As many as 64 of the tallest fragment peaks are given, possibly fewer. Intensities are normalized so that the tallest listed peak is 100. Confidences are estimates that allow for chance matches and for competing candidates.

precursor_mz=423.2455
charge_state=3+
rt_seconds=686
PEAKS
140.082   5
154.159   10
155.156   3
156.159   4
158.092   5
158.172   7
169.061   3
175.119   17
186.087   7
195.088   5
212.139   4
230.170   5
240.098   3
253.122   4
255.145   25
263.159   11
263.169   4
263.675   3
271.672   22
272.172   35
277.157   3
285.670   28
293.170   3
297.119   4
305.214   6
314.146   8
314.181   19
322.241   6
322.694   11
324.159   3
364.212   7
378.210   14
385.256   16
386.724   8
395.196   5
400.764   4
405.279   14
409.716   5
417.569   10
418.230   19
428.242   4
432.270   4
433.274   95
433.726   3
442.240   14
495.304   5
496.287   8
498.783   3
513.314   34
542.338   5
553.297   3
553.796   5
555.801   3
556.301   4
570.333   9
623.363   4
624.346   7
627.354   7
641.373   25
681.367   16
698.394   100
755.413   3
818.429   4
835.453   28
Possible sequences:
  [+304.2071]-QHGQQLPR (very high, 99%)
Modifications: a TMTpro tag on the N-terminus
Molecular formula: C48[13C]7H91N17[15N]2O15
Share of listed intensity explained: 79%
Bond coverage: 7 of 7
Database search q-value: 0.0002
Protein: Metabotropic glycine receptor (Gpr158, Q8C419)
Residues: 44-51
Taxon: Mus musculus
Measured neutral mass: 1266.715 Da
Order not fixed by the main ion series: none
Peak identities: 698.394 (y_6), 433.274 (b_1), 272.172 (y_2), 513.314 (y_4), 835.453 (y_7), 285.670 (b_2++), 255.145 (y_2-NH3), 641.373 (y_5), 314.181 (b_3++), 418.230 (y_7++), 175.119 (y_1), 681.367 (y_6-NH3), 385.256 (y_3), 442.240 (b_5++), 378.210 (b_4++), 405.279 (a_1), 417.569 (precursor-NH3+++), 570.333 (b_2), 314.146 (internal GQQ), 496.287 (y_4-NH3), 624.346 (y_5-NH3), 627.354 (b_3), 186.087 (internal GQ), 305.214 (tag ion), 195.088 (internal HG), 542.338 (a_2), 495.304 (y_4-H2O), 158.092 (y_1-NH3), 409.716 (y_7-NH3++), 818.429 (y_7-NH3), 277.157 (b_2-NH3++), 498.783 (b_6++), 755.413 (b_4), 433.726 (b_5-NH3++)

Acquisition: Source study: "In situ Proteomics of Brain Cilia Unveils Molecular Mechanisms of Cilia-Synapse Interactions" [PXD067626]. The sample under study is from Mus musculus. Sample conditions: extract: streptavidin-enriched biotinylated proteins; fraction: fraction 5. The digestion used trypsin. Spectra were acquired by HCD fragmentation.